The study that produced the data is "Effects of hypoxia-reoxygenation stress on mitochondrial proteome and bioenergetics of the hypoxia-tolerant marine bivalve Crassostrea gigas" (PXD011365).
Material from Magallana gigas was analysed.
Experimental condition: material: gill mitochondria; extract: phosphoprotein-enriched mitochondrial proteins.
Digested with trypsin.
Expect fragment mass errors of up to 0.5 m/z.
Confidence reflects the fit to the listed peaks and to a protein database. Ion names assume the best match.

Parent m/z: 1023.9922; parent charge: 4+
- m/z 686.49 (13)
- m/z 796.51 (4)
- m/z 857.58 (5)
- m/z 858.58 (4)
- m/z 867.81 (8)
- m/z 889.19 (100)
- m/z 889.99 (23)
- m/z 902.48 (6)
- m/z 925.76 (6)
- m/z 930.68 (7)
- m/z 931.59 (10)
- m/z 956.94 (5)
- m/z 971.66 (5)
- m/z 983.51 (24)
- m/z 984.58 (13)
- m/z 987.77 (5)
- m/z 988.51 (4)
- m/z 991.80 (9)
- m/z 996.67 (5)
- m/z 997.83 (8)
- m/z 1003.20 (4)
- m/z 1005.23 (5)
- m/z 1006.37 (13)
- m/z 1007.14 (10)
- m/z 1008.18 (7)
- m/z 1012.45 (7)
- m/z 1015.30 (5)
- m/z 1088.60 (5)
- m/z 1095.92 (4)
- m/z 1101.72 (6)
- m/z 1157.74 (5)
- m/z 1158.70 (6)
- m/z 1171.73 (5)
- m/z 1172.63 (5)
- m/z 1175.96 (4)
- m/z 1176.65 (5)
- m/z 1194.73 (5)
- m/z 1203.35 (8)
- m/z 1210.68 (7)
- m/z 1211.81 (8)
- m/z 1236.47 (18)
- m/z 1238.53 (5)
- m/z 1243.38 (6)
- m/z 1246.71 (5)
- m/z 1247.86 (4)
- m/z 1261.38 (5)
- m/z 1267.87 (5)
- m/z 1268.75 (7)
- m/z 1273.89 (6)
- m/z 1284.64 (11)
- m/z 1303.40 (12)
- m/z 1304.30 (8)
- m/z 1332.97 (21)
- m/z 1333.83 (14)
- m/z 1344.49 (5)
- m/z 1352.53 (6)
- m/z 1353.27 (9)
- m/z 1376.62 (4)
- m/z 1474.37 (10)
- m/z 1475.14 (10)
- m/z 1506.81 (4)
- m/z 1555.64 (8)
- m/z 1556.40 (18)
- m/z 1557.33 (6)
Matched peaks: [(686.49, "y6"), (983.51, "y9"), (1506.81, "y26^2"), (1284.64, "y34^3"), (1006.37, "b19^2"), (1238.53, "b23^2"), (1303.40, "b24^2"), (1474.37, "b27^2"), (1555.64, "b28^2"), (1203.35, "b22^2 or y32-H2O^3"), (984.58, "y9+i")]
What it could be:
* LAGILEPNDGTC[+57.0215]HLNGEGYYTEAEVQDYPSIGQIIQK | probable, 90%
PTMs: carbamidomethylation on C12
Chemical formula: C179H274N46O62S
Calculated mass: 4091.9422 Da
Error: -0.6 ppm
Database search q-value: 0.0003
Order taken from the database: L1-G3, I4-T11, C12-Y19, Y20-A23, V25-D27, P29-I31, G32-K37